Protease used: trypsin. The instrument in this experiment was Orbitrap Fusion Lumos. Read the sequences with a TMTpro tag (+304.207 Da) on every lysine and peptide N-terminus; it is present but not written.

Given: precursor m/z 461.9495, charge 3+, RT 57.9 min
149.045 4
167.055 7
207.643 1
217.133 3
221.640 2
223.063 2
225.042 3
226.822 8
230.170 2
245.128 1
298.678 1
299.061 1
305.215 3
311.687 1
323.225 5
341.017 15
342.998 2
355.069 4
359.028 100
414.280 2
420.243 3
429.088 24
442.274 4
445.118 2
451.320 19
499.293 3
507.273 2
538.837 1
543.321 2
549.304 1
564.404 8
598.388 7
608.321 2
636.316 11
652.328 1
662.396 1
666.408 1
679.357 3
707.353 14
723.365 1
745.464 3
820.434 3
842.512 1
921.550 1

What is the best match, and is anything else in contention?
DSEALLK (confidence 0.98)

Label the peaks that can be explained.
* 305.215 = cleaved tag
* 420.243 = b1
* 451.320 = y1
* 507.273 = b2
* 564.404 = y2
* 608.321 = a3
* 636.316 = b3
* 679.357 = a4
* 707.353 = b4
* 820.434 = b5